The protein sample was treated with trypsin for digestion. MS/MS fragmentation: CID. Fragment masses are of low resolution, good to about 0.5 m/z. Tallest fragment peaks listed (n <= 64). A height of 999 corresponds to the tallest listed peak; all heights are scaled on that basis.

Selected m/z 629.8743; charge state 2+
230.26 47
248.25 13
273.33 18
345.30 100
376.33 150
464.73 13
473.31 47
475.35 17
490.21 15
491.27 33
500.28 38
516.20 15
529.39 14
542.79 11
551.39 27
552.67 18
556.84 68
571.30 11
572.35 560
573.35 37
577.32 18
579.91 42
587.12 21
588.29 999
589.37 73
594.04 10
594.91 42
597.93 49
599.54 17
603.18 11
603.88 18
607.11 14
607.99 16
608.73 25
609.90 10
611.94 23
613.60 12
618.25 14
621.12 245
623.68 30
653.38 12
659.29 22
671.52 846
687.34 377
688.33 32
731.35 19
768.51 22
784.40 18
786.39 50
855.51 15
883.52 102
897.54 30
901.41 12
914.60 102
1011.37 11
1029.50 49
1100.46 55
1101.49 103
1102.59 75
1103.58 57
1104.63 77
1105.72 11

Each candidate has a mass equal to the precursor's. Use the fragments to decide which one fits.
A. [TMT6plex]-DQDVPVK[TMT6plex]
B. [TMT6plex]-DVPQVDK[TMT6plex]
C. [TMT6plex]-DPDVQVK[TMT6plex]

Answer: A ([TMT6plex]-DQDVPVK[TMT6plex]). Count of matched b and y ions: 12 for A, 6 for B and 8 for C.

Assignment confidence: 99%
Identified fragments: 345.30 is b1, 376.33 is y1, 473.31 is b2, 572.35 is y3, 573.35 is y3 isotope, 588.29 is b3, 589.37 is b3 isotope, 621.12 is parent-H2O 2+, 671.52 is y4, 687.34 is b4, 688.33 is b4 isotope, 768.51 is y5-H2O, 786.39 is y5, 883.52 is b6, 897.54 is y6-NH3, 914.60 is y6